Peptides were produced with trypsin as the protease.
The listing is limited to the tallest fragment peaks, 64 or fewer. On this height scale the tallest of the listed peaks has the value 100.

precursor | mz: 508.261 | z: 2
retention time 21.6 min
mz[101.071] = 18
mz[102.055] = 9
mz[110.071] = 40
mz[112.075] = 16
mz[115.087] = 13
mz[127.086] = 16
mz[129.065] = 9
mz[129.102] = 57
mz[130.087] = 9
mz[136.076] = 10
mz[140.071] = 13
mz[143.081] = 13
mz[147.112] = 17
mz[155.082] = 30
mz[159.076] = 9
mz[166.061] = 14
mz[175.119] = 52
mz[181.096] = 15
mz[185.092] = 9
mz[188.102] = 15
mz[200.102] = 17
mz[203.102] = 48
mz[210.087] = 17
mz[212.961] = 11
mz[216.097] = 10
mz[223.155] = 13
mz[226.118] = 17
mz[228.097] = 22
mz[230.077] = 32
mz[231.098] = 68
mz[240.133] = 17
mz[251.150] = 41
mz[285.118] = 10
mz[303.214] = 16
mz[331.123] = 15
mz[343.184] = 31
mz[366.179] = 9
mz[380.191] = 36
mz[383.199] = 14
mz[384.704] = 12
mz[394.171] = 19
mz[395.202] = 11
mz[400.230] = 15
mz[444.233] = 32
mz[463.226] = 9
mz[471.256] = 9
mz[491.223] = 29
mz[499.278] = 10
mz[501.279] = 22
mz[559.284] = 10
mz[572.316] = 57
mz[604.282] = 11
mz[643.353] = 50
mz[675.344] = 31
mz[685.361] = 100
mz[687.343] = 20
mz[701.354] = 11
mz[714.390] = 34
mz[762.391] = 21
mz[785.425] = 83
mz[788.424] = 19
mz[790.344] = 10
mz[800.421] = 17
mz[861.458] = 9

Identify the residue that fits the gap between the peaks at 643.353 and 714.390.
For a gap of 71.037, the match is alanine (A), with residue mass 71.037.

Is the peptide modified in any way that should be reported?
No, none.

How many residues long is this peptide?
10 residues long.

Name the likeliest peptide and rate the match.
TEAAAATPQR
How sure: 99%

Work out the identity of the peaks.
y1 175.119, y3 400.230, y4 501.279, y5 572.316, y6 643.353, y7 714.390, y8 785.425, b2 231.098, y3-NH3 383.199, y8-NH3^2 384.704, a2 203.102, Imm-Q 101.071, Imm-E 102.055

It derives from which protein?
BAG family molecular chaperone regulator 3 (Bag3, Q9JLV1), residues 126 to 135.